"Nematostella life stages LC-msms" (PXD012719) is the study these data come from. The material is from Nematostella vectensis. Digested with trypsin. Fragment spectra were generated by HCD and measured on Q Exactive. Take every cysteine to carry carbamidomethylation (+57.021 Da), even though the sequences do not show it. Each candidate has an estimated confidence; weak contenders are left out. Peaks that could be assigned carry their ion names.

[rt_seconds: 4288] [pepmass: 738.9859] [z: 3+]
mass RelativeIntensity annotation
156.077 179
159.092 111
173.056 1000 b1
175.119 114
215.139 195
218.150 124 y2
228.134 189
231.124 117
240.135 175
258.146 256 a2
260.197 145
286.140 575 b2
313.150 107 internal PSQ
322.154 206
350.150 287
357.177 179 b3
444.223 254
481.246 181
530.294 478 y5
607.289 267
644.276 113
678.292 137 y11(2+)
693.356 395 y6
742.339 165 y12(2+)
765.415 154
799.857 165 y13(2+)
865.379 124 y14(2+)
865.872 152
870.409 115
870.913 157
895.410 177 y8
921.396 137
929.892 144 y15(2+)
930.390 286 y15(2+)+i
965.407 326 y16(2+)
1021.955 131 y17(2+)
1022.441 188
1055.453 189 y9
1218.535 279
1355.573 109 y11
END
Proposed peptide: (+43.01)-ELAEMDKHYCSDYPSQAK
Match probability: 90%
Modified residues: carbamylation on the N-terminus; Monoisotopic mass: 2213.9358 Da; Mass error: +0.0 ppm; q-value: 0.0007; Species: Nematostella vectensis; Residues the ladder does not order: H8-Y9, S11-D12, P14-Q16, A17-K18